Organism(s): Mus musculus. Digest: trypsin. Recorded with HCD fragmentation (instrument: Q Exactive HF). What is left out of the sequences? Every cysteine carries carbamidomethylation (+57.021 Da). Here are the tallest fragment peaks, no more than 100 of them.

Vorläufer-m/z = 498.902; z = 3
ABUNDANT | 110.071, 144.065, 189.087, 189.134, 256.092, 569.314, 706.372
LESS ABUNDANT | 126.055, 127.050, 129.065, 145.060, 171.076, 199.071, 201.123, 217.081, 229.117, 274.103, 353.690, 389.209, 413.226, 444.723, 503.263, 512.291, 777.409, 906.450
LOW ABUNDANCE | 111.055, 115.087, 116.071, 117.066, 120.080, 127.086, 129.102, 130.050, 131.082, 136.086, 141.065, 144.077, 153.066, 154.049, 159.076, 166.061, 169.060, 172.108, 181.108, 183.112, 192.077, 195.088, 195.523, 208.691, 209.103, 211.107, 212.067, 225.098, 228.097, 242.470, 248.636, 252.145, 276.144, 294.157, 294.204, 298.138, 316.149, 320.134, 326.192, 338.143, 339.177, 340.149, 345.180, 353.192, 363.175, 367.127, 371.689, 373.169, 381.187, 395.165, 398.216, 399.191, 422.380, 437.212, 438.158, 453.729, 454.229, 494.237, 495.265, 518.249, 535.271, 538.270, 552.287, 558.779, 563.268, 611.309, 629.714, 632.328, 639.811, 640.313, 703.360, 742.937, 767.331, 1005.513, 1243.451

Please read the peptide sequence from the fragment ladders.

Converting the precursor at m/z 498.902 (3+) to neutral mass gives 1493.684 Da.

y fragments, read from the C-terminus, starting with one water and one proton (19.018):
y(n) 189.134: +170.116 = a gap that may be A + V, or G + L/I (this step gives no order)
y(n) 326.192: +137.058 = H
y(n) 413.226: +87.034 = S
y(n) 512.291: +99.065 = V
y(n) 569.314: +57.023 = G
y(n) 706.372: +137.058 = H
y(n) 777.409: +71.037 = A
y(n) 906.450: +129.041 = E
y(n) 1005.513: +99.063 = V
Difference between MH+ and the last y ion: 489.18 = an open gap

b ions read from the N-terminal end; the starting point is a proton (1.007):
b2 217.081: +216.074 = a gap that may be D + T, or E + S (this step gives no order)
b3 274.103: +57.022 = G

Joining the ladders at b 274.103 and y 1005.513: 216.08 = a gap that may be D + T, or E + S (this step gives no order)

Result: {216.074}G{216.08}VEAHGVSH{170.116}, incomplete where a mass is shown.

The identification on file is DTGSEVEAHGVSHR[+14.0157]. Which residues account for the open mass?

- DT: calculated 216.075, observed 216.074
- SE: calculated 216.075, observed 216.08
- R[+14.0157]: calculated 170.117, observed 170.116
Calculated mass 1493.686 Da; observed 1493.684 Da.

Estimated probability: 90%
Assignments: immonium H at 110.071, GS-CO internal at 117.066, GS-H2O internal at 127.050, TG-CO internal at 131.082, TG-H2O internal at 141.065, GS internal at 145.060, TG internal at 159.076, y1-NH3 at 172.108, AH-CO internal at 181.108, a2 at 189.087, y1 at 189.134, HG internal at 195.088, b2-H2O at 199.071, EV-CO internal at 201.123, AH internal at 209.103, EV-H2O internal at 211.107, b2 at 217.081, SH internal at 225.098, EV internal at 229.117, b3-H2O at 256.092, b3 at 274.103, HGV internal at 294.157, SEV-H2O internal at 298.138, SEV internal at 316.149, EAH-H2O internal at 320.134, y2 at 326.192, EAH internal at 338.143, y6-NH3++ at 345.180, y6++ at 353.690, GSEV internal at 373.169, HGVS internal at 381.187, y7++ at 389.209, EAHG internal at 395.165, y3 at 413.226, VEAH internal at 437.212, y8-H2O++ at 444.723, y8++ at 453.729, y4-NH3 at 495.265, y9++ at 503.263, y4 at 512.291, y5-NH3 at 552.287, y10-H2O++ at 558.779, y5 at 569.314, y12++ at 639.811, y12++ 13C at 640.313, y6 at 706.372, y7 at 777.409, y8 at 906.450, y9 at 1005.513